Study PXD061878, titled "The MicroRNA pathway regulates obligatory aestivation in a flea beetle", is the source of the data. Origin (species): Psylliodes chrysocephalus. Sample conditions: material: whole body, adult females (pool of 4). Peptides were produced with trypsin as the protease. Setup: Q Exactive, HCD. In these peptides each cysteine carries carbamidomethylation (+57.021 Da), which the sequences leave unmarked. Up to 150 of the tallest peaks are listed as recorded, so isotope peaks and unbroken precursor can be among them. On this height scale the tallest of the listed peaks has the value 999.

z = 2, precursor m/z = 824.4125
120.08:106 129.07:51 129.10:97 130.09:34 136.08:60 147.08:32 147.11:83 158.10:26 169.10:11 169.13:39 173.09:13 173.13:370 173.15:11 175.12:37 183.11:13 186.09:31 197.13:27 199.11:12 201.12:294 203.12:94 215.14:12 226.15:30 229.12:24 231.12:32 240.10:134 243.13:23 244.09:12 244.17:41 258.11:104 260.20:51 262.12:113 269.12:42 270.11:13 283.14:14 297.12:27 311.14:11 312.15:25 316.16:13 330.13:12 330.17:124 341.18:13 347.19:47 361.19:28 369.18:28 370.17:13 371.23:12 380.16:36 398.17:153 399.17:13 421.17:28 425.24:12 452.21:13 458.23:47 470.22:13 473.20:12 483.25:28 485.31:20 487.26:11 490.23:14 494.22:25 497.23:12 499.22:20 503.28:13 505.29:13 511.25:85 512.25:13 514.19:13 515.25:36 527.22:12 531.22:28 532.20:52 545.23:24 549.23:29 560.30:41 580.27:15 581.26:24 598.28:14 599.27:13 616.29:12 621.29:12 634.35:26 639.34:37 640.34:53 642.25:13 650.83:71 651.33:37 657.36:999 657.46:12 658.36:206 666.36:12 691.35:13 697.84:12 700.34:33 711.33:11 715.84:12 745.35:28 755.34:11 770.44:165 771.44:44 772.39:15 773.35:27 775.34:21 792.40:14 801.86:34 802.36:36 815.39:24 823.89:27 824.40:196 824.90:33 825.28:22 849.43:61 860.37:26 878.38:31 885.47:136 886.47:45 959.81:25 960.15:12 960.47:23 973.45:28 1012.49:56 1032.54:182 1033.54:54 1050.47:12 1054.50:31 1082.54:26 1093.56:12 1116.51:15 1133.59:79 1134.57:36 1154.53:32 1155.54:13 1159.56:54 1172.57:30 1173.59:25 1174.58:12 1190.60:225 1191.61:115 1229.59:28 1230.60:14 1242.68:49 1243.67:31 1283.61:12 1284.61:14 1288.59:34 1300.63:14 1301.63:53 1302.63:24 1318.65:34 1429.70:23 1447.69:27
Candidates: {"SLEQGTFDIPGNEIK": "99%"}
Mods: none
Formula: C72H114N18O26
Precursor error: -2.9 ppm
Matched intensity: 65%
Cleavages seen: 12 of 14
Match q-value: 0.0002
Protein's organism: Psylliodes chrysocephalus
Neutral mass: 1646.810 Da
Residues the ladder does not order: S1-L2, N12-E13
Annotated peaks:
  657.36 y6
  173.13 a2
  201.12 b2
  1190.60 y11
  658.36 y6 13C
  1032.54 y9
  770.44 y7
  398.17 int(PGNE)
  885.47 y8
  240.10 int(EQ-H2O)
  330.17 b3
  1191.61 y11 13C
  120.08 Imm-F
  258.11 int(EQ)
  129.10 y1-H2O
  511.25 int(PGNEI)
  147.11 y1
  1133.59 y10
  650.83 y12-H2O 2+
  1033.54 y9 13C
  1301.63 y12-NH3
  640.34 y6-NH3
  260.20 y2
  458.23 b4
  886.47 y8 13C
  771.44 y7 13C
  269.12 int(PGN)
  560.30 y5
  639.34 y6-H2O
  515.25 b5
  130.09 y1-NH3
  1318.65 y12
  186.09 int(QG)
  878.38 b8
  421.17 int(GTFD)
  745.35 b7-H2O
  1447.69 y13
  860.37 b8-H2O
  312.15 b3-H2O
  1302.63 y12-NH3 13C
  229.12 int(DI)
  1429.70 y13-H2O
  243.13 int(LE)
  772.39 y14-NH3 2+
  598.28 b6-H2O
  399.17 int(PGNE) 13C
  503.28 y4
  599.27 b6-NH3
  183.11 b2-H2O
  371.23 y3-H2O
  497.23 b5-H2O
  616.29 b6
  215.14 int(LE-CO)
  244.09 int(NE)
  715.84 y13-NH3 2+